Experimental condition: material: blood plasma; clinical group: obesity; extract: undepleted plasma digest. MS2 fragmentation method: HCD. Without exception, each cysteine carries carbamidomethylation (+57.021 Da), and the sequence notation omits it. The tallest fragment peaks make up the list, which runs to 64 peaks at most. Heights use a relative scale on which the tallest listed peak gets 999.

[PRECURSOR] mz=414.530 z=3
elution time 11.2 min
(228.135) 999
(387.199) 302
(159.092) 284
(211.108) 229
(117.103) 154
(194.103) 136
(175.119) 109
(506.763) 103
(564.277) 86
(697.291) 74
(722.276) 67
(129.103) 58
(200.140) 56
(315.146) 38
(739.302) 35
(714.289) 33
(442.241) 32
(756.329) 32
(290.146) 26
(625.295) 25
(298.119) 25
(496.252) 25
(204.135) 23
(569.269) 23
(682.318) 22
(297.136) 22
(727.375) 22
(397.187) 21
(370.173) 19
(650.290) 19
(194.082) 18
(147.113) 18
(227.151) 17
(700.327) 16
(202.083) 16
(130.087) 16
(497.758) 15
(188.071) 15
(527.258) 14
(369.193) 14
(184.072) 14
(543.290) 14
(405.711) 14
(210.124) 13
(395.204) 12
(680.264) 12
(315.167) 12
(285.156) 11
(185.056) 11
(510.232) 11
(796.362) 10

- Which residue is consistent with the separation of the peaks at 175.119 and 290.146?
  Observed difference: 115.027. Matching residue: aspartate (D). Residue mass: 115.027.

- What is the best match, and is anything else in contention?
  DNQ(deam)RPSGVPDR
Reliability: 85%
Next best: DN(deam)QRPSGVPDR, 5%
These differ only in where the modification sits.

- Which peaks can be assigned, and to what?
  175.12 y1; 194.10 y3^2; 202.08 a2; 290.15 y2; 369.19 y3-18; 370.17 y3-17; 387.20 y3; 442.24 y8^2; 497.76 y9-18^2; 506.76 y9^2; 543.29 y5; 727.38 y7; 739.30 b7-17; 756.33 b7

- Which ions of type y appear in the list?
  y1, y2, y3, y5, y7, y8 and y9.